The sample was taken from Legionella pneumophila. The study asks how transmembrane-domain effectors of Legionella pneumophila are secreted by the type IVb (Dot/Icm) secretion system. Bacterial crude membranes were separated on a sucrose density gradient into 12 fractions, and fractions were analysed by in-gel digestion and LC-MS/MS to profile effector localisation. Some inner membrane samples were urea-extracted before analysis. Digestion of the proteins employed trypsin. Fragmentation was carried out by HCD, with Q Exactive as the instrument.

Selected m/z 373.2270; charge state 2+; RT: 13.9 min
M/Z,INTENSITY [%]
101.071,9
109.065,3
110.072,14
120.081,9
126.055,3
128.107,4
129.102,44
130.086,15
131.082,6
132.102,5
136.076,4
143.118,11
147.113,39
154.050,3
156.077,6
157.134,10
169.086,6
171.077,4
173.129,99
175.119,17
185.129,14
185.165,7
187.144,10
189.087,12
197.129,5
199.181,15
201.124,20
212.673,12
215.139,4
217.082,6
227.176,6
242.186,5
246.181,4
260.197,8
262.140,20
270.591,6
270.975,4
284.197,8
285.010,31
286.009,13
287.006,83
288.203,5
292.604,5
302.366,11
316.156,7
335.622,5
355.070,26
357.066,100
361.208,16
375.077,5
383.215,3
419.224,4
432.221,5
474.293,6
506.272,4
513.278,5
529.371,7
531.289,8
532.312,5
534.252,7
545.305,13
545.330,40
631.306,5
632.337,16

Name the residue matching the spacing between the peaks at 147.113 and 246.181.
The separation is 99.068, consistent with valine (V) at residue mass 99.068.

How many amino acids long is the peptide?
Length: 7 residues.

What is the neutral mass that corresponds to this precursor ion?
744.439 Da, obtained as 2 × (m/z − 1.00728).

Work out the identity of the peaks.
147.11 y1 +K; 246.18 y2 +V; 361.21 y3 +D; 474.29 y4 +L; 545.33 y5 +A; 201.12 b2 +TV; 129.10 y1-H2O; 130.09 y1-NH3; 173.13 a2; 284.20 int. VAL

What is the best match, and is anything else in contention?
TVALDVK (prob. 98%)

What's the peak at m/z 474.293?
The peak at m/z 474.293 belongs to y4, i.e. the last 4 residues (LDVK), charge 1+.

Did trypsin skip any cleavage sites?
Missed sites: 0.